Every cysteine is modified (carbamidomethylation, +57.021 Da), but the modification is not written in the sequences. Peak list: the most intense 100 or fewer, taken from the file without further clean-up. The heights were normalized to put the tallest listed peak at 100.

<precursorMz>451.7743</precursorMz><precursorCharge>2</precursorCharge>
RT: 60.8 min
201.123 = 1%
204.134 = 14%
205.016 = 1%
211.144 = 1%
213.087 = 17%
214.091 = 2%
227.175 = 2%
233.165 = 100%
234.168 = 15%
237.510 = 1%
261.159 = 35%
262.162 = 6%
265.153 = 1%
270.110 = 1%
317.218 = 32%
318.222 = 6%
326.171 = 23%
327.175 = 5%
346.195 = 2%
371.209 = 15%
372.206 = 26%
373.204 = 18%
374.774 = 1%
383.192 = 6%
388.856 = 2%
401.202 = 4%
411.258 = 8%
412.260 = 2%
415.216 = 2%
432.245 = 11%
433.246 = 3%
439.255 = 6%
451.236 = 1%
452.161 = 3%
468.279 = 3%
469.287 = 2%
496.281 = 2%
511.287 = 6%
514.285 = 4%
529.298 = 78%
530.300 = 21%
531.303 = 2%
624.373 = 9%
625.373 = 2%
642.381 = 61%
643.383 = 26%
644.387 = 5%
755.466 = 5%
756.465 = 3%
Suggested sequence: FILPDLGK
Assignment confidence: very high, 99%
Alternatives: -
Modified residues: none
Elemental formula: C44H71N9O11
Bonds covered: 6 of 7
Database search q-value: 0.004
Protein's organism: Bos taurus
Residues whose order the peaks leave open: G7-K8
Annotation:
204.13  y2+
211.14  LP internal
213.09  PD internal
214.09  PD internal M+1
227.18  IL internal
233.17  a2+
234.17  a2+ M+1
261.16  b2+
262.16  b2+ M+1
265.15  y5++
317.22  y3+
318.22  y3+ M+1
326.17  LPD internal
327.18  LPD internal M+1
383.19  PDLG internal
415.22  y4-NH3+
432.25  y4+
433.25  y4+ M+1
439.26  ILPD internal
511.29  y5-H2O+
529.30  y5+
530.30  y5+ M+1
531.30  y5+ M+2
624.37  y6-H2O+
625.37  y6-H2O+ M+1
642.38  y6+
643.38  y6+ M+1
644.39  y6+ M+2
755.47  y7+
756.47  y7+ M+1

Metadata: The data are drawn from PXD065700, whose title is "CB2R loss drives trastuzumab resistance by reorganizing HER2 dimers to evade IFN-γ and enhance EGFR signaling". The sample material stems from Homo sapiens. Sample conditions: strain: HEK293T; material: cells; genotype: HER2 and HA-CB2R overexpression. The protease here was trypsin. Which instrument and fragmentation? Q Exactive and HCD.